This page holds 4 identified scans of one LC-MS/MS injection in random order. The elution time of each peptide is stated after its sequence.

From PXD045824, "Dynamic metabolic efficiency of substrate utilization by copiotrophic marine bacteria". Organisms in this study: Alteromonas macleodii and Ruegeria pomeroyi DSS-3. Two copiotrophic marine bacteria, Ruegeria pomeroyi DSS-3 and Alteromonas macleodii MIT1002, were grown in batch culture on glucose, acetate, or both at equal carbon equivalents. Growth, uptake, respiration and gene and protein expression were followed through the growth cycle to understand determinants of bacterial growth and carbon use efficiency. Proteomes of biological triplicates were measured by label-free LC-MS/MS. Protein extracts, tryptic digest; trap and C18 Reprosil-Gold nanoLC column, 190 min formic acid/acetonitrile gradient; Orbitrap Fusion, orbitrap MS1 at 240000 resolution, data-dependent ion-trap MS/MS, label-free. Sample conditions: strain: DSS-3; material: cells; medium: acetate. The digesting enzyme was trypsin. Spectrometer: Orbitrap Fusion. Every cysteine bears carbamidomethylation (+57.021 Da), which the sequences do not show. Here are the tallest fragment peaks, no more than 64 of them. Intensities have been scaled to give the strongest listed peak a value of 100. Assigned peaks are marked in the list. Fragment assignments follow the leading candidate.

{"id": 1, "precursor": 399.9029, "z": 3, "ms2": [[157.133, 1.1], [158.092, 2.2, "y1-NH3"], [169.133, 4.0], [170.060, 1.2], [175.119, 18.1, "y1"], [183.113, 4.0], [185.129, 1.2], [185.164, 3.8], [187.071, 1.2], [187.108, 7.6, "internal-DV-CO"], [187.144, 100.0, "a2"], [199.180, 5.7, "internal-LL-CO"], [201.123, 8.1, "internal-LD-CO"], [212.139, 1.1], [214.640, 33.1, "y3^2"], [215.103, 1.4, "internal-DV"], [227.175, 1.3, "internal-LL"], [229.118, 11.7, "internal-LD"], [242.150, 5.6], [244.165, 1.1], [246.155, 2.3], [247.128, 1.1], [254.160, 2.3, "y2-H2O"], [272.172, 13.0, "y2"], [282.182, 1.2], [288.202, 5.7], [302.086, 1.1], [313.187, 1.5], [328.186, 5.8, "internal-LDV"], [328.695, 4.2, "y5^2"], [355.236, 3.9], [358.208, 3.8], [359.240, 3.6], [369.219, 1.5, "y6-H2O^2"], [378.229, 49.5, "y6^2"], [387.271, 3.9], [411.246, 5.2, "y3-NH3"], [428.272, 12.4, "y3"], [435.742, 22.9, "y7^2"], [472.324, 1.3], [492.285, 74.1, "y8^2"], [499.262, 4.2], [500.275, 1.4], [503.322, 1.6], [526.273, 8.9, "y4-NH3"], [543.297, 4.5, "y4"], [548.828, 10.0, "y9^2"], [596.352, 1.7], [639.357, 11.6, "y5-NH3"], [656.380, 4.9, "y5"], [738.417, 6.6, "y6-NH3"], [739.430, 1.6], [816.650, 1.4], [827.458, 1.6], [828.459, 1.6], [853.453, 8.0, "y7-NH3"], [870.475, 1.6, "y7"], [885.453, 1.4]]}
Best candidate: TLLDVLDRPR
Estimated confidence: near certain
Runners-up: none found
tR = 93.3 min

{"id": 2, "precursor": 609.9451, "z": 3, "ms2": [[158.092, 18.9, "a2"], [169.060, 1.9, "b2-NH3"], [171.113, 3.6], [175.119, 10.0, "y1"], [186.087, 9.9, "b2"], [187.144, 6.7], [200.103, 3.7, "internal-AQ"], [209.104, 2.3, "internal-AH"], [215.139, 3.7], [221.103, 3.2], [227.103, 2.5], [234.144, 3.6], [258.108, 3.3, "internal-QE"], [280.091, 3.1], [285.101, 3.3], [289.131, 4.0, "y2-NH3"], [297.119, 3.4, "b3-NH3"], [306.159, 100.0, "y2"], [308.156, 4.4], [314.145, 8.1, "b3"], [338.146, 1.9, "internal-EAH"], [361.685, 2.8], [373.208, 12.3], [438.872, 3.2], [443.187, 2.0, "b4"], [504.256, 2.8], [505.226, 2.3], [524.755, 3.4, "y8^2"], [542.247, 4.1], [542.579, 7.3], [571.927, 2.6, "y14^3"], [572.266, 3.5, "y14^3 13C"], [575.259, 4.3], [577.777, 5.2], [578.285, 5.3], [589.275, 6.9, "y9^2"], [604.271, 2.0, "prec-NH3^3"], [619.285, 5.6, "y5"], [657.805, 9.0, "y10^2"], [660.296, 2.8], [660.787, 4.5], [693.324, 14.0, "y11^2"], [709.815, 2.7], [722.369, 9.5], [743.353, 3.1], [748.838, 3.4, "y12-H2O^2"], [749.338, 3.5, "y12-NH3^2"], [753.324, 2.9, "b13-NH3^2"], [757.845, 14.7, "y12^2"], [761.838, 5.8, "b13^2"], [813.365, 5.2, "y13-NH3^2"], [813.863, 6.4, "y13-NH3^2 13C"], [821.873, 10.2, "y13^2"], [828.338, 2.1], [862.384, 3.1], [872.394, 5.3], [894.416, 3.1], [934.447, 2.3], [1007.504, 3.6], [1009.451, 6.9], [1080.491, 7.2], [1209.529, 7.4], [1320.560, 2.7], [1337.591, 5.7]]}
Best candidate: NAQEAHECIRPTDMR
Estimated confidence: near certain
Runners-up: none found
tR = 45.9 min

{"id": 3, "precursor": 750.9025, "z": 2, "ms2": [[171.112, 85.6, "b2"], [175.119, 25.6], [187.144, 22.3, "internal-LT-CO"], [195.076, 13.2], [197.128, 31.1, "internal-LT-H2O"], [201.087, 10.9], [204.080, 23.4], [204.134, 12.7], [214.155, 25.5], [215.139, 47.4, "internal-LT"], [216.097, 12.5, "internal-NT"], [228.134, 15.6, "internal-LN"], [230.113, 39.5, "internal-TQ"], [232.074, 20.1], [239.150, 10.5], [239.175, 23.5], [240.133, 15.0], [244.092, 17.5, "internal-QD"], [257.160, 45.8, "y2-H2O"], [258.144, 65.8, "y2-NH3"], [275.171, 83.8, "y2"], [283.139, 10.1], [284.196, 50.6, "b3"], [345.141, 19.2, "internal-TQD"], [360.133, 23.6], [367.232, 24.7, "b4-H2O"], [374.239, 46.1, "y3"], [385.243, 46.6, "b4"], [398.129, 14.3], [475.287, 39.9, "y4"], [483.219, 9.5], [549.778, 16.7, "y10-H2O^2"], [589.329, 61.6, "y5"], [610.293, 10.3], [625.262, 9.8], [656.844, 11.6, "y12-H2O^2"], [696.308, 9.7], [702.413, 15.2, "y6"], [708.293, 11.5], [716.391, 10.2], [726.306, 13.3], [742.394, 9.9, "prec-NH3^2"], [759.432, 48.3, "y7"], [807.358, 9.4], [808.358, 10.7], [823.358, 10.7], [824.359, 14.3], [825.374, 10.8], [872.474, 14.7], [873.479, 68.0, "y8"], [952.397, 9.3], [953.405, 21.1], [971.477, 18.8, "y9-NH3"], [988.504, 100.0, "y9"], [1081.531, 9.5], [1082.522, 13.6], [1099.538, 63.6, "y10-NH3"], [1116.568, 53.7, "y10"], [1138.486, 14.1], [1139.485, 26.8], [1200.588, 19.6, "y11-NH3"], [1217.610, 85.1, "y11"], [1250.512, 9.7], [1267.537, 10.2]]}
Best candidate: GLLTQDNGLNTVQK
Estimated confidence: near certain
Runners-up: none found
tR = 74.3 min

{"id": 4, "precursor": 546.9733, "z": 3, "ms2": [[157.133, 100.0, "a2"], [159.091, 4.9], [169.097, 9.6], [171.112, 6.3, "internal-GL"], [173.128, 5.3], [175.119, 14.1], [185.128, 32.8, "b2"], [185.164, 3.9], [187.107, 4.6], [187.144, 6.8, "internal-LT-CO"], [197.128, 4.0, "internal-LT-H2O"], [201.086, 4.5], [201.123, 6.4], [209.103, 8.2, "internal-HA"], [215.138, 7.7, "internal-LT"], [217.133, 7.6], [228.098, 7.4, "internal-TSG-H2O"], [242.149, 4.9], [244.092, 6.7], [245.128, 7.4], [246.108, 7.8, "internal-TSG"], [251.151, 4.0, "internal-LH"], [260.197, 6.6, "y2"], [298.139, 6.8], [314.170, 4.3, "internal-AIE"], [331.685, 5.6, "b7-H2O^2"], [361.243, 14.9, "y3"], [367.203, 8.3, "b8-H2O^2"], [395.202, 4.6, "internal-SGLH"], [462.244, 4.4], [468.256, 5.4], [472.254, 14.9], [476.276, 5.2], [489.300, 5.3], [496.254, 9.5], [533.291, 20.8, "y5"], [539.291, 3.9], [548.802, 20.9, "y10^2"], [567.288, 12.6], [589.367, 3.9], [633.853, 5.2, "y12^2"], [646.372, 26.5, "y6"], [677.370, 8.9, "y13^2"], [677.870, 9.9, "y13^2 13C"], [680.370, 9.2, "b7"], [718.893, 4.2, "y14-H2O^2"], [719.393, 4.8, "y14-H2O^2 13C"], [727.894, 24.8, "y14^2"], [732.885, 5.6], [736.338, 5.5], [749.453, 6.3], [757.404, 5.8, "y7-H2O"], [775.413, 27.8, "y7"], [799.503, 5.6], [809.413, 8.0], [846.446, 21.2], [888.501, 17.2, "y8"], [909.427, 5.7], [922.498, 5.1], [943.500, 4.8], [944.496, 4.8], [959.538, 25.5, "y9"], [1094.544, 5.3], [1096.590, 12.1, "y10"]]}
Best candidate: ALTSGLHAIEIGDTLK
Estimated confidence: near certain
Runners-up: none found
tR = 95.0 min